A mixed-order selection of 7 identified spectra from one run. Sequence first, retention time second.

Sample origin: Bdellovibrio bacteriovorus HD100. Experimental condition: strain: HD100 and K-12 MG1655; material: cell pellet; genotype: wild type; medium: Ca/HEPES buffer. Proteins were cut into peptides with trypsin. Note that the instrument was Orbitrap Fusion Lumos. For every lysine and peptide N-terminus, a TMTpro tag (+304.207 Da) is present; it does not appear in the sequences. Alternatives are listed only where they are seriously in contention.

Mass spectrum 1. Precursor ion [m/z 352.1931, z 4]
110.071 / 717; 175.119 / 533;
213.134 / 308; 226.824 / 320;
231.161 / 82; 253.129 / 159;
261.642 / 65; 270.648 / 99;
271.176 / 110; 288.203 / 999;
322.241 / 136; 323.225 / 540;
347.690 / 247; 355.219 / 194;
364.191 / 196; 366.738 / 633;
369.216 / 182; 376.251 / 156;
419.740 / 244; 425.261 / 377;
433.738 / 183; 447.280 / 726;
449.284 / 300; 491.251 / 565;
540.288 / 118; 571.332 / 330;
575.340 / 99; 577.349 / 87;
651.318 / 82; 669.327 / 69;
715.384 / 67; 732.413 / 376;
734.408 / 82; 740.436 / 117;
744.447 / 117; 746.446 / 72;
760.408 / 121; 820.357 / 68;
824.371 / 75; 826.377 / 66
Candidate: RFEEDHLR (99%)
Peaks accounted for:
110.071 / 717 (H immonium); 175.119 / 533 (y1);
213.134 / 308 (y3^2+); 226.824 / 320 (unknown);
231.161 / 82 (b1^2+); 253.129 / 159 (unknown);
261.642 / 65 (y4-H2O^2+); 270.648 / 99 (y4^2+);
271.176 / 110 (y2-NH3); 288.203 / 999 (y2);
322.241 / 136 (unknown); 323.225 / 540 (unknown);
347.690 / 247 (p-H2O^4+); 355.219 / 194 (unknown);
364.191 / 196 (unknown); 366.738 / 633 (unknown);
369.216 / 182 (b3^2+); 376.251 / 156 (unknown);
419.740 / 244 (unknown); 425.261 / 377 (y3);
433.738 / 183 (b4^2+); 447.280 / 726 (unknown);
449.284 / 300 (unknown); 491.251 / 565 (b5^2+);
540.288 / 118 (y4); 571.332 / 330 (unknown);
575.340 / 99 (unknown); 577.349 / 87 (unknown);
651.318 / 82 (y5-H2O); 669.327 / 69 (y5);
715.384 / 67 (unknown); 732.413 / 376 (unknown);
734.408 / 82 (unknown); 740.436 / 117 (unknown);
744.447 / 117 (unknown); 746.446 / 72 (unknown);
760.408 / 121 (unknown); 820.357 / 68 (unknown);
824.371 / 75 (unknown); 826.377 / 66 (unknown)
RT (min): 34.9

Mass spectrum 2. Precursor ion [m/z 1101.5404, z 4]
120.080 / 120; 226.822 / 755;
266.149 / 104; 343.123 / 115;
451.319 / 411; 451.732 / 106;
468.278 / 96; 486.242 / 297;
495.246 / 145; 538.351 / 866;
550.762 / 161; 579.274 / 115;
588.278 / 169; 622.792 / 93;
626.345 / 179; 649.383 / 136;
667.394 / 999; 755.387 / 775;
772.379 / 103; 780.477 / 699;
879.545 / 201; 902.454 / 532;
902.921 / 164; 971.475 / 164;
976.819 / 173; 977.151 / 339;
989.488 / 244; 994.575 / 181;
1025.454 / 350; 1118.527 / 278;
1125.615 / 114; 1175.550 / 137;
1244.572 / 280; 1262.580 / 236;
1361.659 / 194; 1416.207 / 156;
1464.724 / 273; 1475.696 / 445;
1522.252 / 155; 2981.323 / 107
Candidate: YGTEFSEGSVNPPASVKDDEGNEMEMDVIESK (99%)
Peaks accounted for:
120.080 / 120 (F immonium); 226.822 / 755 (unknown);
266.149 / 104 (internal-PPA); 343.123 / 115 (unknown);
451.319 / 411 (y1); 451.732 / 106 (unknown);
468.278 / 96 (b1); 486.242 / 297 (unknown);
495.246 / 145 (unknown); 538.351 / 866 (y2);
550.762 / 161 (unknown); 579.274 / 115 (unknown);
588.278 / 169 (unknown); 622.792 / 93 (unknown);
626.345 / 179 (b3); 649.383 / 136 (y3-H2O);
667.394 / 999 (y3); 755.387 / 775 (b4);
772.379 / 103 (unknown); 780.477 / 699 (y4);
879.545 / 201 (y5); 902.454 / 532 (b5);
902.921 / 164 (unknown); 971.475 / 164 (b6-H2O);
976.819 / 173 (y21^3+); 977.151 / 339 (y21^3+ iso1);
989.488 / 244 (b6); 994.575 / 181 (y6);
1025.454 / 350 (unknown); 1118.527 / 278 (b7);
1125.615 / 114 (y7); 1175.550 / 137 (b8);
1244.572 / 280 (b9-H2O); 1262.580 / 236 (b9);
1361.659 / 194 (b10); 1416.207 / 156 (y20^2+);
1464.724 / 273 (y21^2+); 1475.696 / 445 (b11);
1522.252 / 155 (unknown); 2981.323 / 107 (unknown)
RT (min): 76.5

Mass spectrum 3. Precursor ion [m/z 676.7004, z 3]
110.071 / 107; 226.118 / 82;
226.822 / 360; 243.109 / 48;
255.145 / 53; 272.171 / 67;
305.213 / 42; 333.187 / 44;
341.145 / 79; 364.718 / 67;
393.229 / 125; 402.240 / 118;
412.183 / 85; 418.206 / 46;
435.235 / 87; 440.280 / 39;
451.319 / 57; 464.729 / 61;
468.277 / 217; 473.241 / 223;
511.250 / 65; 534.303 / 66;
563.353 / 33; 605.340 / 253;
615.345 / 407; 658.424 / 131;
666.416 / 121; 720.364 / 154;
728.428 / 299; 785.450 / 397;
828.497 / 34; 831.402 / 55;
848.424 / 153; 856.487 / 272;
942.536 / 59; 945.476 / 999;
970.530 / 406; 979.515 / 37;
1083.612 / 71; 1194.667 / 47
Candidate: YFLGANLPQDAVYPR (99%)
Peaks accounted for:
110.071 / 107 (unknown); 226.118 / 82 (internal-PQ);
226.822 / 360 (unknown); 243.109 / 48 (internal-GAN);
255.145 / 53 (y2-NH3); 272.171 / 67 (y2);
305.213 / 42 (cleaved tag); 333.187 / 44 (unknown);
341.145 / 79 (internal-PQD); 364.718 / 67 (unknown);
393.229 / 125 (unknown); 402.240 / 118 (unknown);
412.183 / 85 (internal-PQDA); 418.206 / 46 (y3-NH3);
435.235 / 87 (y3); 440.280 / 39 (a1);
451.319 / 57 (unknown); 464.729 / 61 (y8-NH3^2+);
468.277 / 217 (b1); 473.241 / 223 (y8^2+);
511.250 / 65 (internal-PQDAV); 534.303 / 66 (y4);
563.353 / 33 (unknown); 605.340 / 253 (y5);
615.345 / 407 (b2); 658.424 / 131 (unknown);
666.416 / 121 (unknown); 720.364 / 154 (y6);
728.428 / 299 (b3); 785.450 / 397 (b4);
828.497 / 34 (a5); 831.402 / 55 (y7-NH3);
848.424 / 153 (y7); 856.487 / 272 (b5);
942.536 / 59 (a6); 945.476 / 999 (y8);
970.530 / 406 (b6); 979.515 / 37 (unknown);
1083.612 / 71 (b7); 1194.667 / 47 (unknown)
RT (min): 81.0

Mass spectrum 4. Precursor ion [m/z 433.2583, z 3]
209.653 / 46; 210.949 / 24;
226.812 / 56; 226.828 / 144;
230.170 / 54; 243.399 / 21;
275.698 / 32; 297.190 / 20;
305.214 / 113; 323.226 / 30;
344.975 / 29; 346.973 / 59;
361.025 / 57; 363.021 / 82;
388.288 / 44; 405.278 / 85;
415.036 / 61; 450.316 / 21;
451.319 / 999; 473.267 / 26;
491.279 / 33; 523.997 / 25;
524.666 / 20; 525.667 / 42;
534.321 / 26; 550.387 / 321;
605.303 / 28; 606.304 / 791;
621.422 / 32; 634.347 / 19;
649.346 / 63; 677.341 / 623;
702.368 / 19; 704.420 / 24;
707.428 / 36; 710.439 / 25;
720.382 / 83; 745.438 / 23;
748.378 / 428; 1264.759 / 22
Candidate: EGDAAVK (95%)
Peaks accounted for:
209.653 / 46 (unknown); 210.949 / 24 (unknown);
226.812 / 56 (unknown); 226.828 / 144 (unknown);
230.170 / 54 (unknown); 243.399 / 21 (unknown);
275.698 / 32 (y2^2+); 297.190 / 20 (unknown);
305.214 / 113 (cleaved tag); 323.226 / 30 (unknown);
344.975 / 29 (unknown); 346.973 / 59 (unknown);
361.025 / 57 (unknown); 363.021 / 82 (unknown);
388.288 / 44 (unknown); 405.278 / 85 (unknown);
415.036 / 61 (unknown); 450.316 / 21 (unknown);
451.319 / 999 (y1); 473.267 / 26 (b2-H2O);
491.279 / 33 (b2); 523.997 / 25 (unknown);
524.666 / 20 (unknown); 525.667 / 42 (unknown);
534.321 / 26 (unknown); 550.387 / 321 (y2);
605.303 / 28 (unknown); 606.304 / 791 (b3);
621.422 / 32 (y3); 634.347 / 19 (unknown);
649.346 / 63 (a4); 677.341 / 623 (b4);
702.368 / 19 (unknown); 704.420 / 24 (unknown);
707.428 / 36 (unknown); 710.439 / 25 (unknown);
720.382 / 83 (a5); 745.438 / 23 (unknown);
748.378 / 428 (b5); 1264.759 / 22 (unknown)
RT (min): 39.3

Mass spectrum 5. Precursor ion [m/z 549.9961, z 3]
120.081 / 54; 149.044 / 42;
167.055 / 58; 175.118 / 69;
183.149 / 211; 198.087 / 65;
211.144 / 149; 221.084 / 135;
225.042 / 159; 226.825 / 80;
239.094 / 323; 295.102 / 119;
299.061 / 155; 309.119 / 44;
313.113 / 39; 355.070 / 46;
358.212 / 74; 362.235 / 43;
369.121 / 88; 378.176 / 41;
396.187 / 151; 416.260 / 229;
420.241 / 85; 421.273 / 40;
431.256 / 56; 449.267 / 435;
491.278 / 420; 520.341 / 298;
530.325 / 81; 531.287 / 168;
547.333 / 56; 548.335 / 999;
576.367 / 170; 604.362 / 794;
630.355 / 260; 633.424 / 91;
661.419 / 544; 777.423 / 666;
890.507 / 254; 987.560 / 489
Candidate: GSVIPLFVDQIR (99%)
Peaks accounted for:
120.081 / 54 (F immonium); 149.044 / 42 (unknown);
167.055 / 58 (unknown); 175.118 / 69 (y1);
183.149 / 211 (internal-IP-CO); 198.087 / 65 (unknown);
211.144 / 149 (internal-IP); 221.084 / 135 (unknown);
225.042 / 159 (unknown); 226.825 / 80 (unknown);
239.094 / 323 (unknown); 295.102 / 119 (unknown);
299.061 / 155 (unknown); 309.119 / 44 (unknown);
313.113 / 39 (unknown); 355.070 / 46 (unknown);
358.212 / 74 (internal-PLF); 362.235 / 43 (b1);
369.121 / 88 (unknown); 378.176 / 41 (unknown);
396.187 / 151 (unknown); 416.260 / 229 (y3);
420.241 / 85 (unknown); 421.273 / 40 (a2);
431.256 / 56 (b2-H2O); 449.267 / 435 (b2);
491.278 / 420 (unknown); 520.341 / 298 (a3);
530.325 / 81 (b3-H2O); 531.287 / 168 (y4);
547.333 / 56 (unknown); 548.335 / 999 (b3);
576.367 / 170 (unknown); 604.362 / 794 (unknown);
630.355 / 260 (y5); 633.424 / 91 (a4);
661.419 / 544 (b4); 777.423 / 666 (y6);
890.507 / 254 (y7); 987.560 / 489 (y8)
RT (min): 87.0

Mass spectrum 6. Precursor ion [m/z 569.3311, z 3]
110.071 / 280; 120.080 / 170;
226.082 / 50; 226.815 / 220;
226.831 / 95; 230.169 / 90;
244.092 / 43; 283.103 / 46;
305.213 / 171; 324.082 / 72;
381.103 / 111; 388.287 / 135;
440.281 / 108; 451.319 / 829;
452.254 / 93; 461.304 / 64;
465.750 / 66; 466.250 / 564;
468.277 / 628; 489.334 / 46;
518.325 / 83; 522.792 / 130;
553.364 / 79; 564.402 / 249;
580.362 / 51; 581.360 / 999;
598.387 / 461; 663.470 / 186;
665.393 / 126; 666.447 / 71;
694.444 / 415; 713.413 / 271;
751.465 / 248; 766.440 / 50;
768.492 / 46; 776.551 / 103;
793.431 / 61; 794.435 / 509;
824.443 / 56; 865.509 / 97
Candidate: YLLGNQDFK (99%)
Peaks accounted for:
110.071 / 280 (unknown); 120.080 / 170 (F immonium);
226.082 / 50 (unknown); 226.815 / 220 (unknown);
226.831 / 95 (unknown); 230.169 / 90 (unknown);
244.092 / 43 (internal-QD); 283.103 / 46 (unknown);
305.213 / 171 (cleaved tag); 324.082 / 72 (unknown);
381.103 / 111 (unknown); 388.287 / 135 (unknown);
440.281 / 108 (a1); 451.319 / 829 (y1);
452.254 / 93 (unknown); 461.304 / 64 (unknown);
465.750 / 66 (unknown); 466.250 / 564 (unknown);
468.277 / 628 (b1); 489.334 / 46 (unknown);
518.325 / 83 (unknown); 522.792 / 130 (unknown);
553.364 / 79 (a2); 564.402 / 249 (unknown);
580.362 / 51 (unknown); 581.360 / 999 (b2);
598.387 / 461 (y2); 663.470 / 186 (unknown);
665.393 / 126 (unknown); 666.447 / 71 (a3);
694.444 / 415 (b3); 713.413 / 271 (y3);
751.465 / 248 (b4); 766.440 / 50 (unknown);
768.492 / 46 (unknown); 776.551 / 103 (unknown);
793.431 / 61 (unknown); 794.435 / 509 (unknown);
824.443 / 56 (y4-NH3); 865.509 / 97 (b5)
RT (min): 73.0

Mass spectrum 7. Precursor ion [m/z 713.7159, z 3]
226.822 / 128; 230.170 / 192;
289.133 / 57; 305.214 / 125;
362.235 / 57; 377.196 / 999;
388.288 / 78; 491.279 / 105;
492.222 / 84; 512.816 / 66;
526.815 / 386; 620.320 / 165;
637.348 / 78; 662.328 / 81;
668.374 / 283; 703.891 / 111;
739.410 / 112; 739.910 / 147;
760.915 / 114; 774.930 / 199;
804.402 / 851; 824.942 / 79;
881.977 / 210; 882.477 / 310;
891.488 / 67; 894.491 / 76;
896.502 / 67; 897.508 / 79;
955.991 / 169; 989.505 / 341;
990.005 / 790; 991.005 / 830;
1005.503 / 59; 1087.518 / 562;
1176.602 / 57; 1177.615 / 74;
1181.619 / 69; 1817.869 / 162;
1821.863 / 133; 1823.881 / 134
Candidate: GEEKPADAAAVDAMR (99%)
Peaks accounted for:
226.822 / 128 (unknown); 230.170 / 192 (unknown);
289.133 / 57 (y2-NH3); 305.214 / 125 (cleaved tag);
362.235 / 57 (b1); 377.196 / 999 (y3);
388.288 / 78 (unknown); 491.279 / 105 (b2);
492.222 / 84 (y4); 512.816 / 66 (unknown);
526.815 / 386 (b4^2+); 620.320 / 165 (b3);
637.348 / 78 (unknown); 662.328 / 81 (y6);
668.374 / 283 (b7^2+); 703.891 / 111 (b8^2+);
739.410 / 112 (b9^2+); 739.910 / 147 (b9^2+ iso1);
760.915 / 114 (unknown); 774.930 / 199 (b10^2+);
804.402 / 851 (y8); 824.942 / 79 (y13^2+);
881.977 / 210 (b12^2+); 882.477 / 310 (b12^2+ iso1);
891.488 / 67 (unknown); 894.491 / 76 (unknown);
896.502 / 67 (unknown); 897.508 / 79 (unknown);
955.991 / 169 (unknown); 989.505 / 341 (unknown);
990.005 / 790 (unknown); 991.005 / 830 (unknown);
1005.503 / 59 (unknown); 1087.518 / 562 (y11);
1176.602 / 57 (unknown); 1177.615 / 74 (unknown);
1181.619 / 69 (unknown); 1817.869 / 162 (unknown);
1821.863 / 133 (unknown); 1823.881 / 134 (unknown)
RT (min): 49.9